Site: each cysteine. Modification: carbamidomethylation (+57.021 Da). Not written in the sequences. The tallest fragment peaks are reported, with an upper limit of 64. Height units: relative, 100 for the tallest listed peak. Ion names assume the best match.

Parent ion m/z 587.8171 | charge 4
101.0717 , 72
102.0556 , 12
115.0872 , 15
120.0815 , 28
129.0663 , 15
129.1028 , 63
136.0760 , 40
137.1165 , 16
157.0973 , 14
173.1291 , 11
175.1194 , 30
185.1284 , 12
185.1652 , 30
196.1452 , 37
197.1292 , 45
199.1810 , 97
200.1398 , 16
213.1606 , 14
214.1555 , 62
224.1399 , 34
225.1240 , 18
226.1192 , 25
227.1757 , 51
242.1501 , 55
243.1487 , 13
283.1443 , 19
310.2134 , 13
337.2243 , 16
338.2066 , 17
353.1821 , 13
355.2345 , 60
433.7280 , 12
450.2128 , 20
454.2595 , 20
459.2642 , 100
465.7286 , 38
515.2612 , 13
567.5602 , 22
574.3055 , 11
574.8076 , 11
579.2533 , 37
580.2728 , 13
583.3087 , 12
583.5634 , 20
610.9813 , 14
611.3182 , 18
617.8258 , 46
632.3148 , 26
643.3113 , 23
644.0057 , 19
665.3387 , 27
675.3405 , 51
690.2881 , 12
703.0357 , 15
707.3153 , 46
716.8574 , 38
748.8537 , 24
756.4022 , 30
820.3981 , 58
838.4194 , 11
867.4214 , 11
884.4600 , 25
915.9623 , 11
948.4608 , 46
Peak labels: 175.1194 is y1 +R; 459.2642 is y7++; 574.3055 is y9++ +TE; 617.8258 is y10++ +S; 675.3405 is y11++ +D; 748.8537 is y12++ +M[Oxidation]; 632.3148 is y16+++; 665.3387 is y17+++ +V; 703.0357 is y18+++ +I; 242.1501 is b2 +QL; 355.2345 is b3 +I; 716.8574 is y12-CH4SO++; 224.1399 is b2-H2O; 225.1240 is b2-NH3; 337.2243 is b3-H2O; 338.2066 is b3-NH3; 101.0717 is a1; 214.1555 is a2; 583.3087 is prec-H2O++++; 583.5634 is prec-NH3++++; 102.0556 is Imm-E; 136.0760 is Imm-Y; 574.8076 is y9++ iso1
Peptide call: QLIVGVNKM[Oxidation]DSTEPPYSQK[Trimethyl]R [less likely, 35%]; other [more likely than not, 65%]
Observed mass: 2347.239 Da

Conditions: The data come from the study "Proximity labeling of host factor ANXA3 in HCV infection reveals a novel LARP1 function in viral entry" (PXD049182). The study looks for host proteins near annexin A3 (ANXA3) in hepatitis C virus-infected hepatoma cells, using BioID2 proximity labeling with SILAC quantification. ANXA3-BioID2 or BioID2-only cells, HCV-infected or uninfected, were biotin-labeled. The sample: organism: Homo sapiens; hepatitis C virus; strain: Huh7.5; material: cell lysate streptavidin pull-down; extract: biotinylated proteins, streptavidin enrichment, in-gel trypsin digest. Peptides were generated by digestion with trypsin. The mass spectrometer used was Q Exactive, with HCD as the fragmentation method.